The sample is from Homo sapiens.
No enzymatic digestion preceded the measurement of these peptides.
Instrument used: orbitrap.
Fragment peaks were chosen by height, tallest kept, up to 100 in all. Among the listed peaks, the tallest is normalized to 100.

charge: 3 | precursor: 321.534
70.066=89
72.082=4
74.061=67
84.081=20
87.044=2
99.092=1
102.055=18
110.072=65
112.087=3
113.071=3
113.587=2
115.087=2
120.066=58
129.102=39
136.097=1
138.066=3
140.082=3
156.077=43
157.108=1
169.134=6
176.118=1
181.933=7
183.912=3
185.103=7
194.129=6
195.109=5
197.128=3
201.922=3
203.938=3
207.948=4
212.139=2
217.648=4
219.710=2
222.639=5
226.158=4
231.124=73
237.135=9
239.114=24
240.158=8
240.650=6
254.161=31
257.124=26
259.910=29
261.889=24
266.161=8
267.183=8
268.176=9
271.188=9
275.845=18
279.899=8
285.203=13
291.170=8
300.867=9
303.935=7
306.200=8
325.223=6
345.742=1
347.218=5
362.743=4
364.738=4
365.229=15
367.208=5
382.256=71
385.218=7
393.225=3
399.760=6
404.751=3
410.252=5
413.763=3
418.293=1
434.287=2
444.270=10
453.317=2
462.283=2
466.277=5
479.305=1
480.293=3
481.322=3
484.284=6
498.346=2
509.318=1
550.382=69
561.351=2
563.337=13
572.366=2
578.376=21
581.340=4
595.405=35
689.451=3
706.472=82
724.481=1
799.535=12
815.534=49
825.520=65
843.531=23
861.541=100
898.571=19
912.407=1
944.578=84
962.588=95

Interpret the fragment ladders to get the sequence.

A neutral mass of 961.580 Da follows from the precursor at m/z 321.534 with charge 3+.

Start at 19.018 (water plus a proton) and follow the y series from the C-terminus:
y1 120.066: +101.048 = T
y2 257.124: +137.058 = H
y3 385.218: +128.094 = K
y4 484.284: +99.066 = V
y5 581.340: +97.056 = P
Going from the last y ion to the whole peptide (MH+): 381.25 = a gap of unknown composition

From a start of one proton (1.007), the b ions read from the N-terminal end:
b2 254.161: +253.154 = possibly P + R (order not shown)
b3 382.256: +128.095 = K
b4 479.305: +97.049 = P
b5 578.376: +99.071 = V
b6 706.472: +128.096 = K
b7 843.531: +137.059 = H
Remainder from the last b ion to MH+ minus water: 101.05 = T

Sequence with mass gaps: [253.154 Da]KPVKHT.

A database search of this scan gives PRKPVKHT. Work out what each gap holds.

253.154 Da is PR, whose residues add up to 253.154.
Peptide mass: 961.582 Da (calculated).

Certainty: 98%
Marked peaks: immonium P 70.07 | immonium V 72.08 | immonium T 74.06 | immonium K-NH3 84.08 | y1-H2O+ 102.06 | immonium H 110.07 | immonium R-NH3 112.09 | y1+ 120.07 | b2-NH3+ 237.14 | y2-H2O+ 239.11 | b4++ 240.16 | b2+ 254.16 | y2+ 257.12 | y5++ 291.17 | internal-KPV 325.22 | b3-NH3+ 365.23 | y3-H2O+ 367.21 | b3+ 382.26 | y3+ 385.22 | internal-KPVK 453.32 | b4-NH3+ 462.28 | y4-H2O+ 466.28 | b4+ 479.31 | internal-RKPV 481.32 | y4+ 484.28 | a5+ 550.38 | b5-NH3+ 561.35 | b5+ 578.38 | y5+ 581.34 | b6-NH3+ 689.45 | b6+ 706.47 | a7+ 815.53 | b7-H2O+ 825.52 | b7+ 843.53 | precursor+ 962.59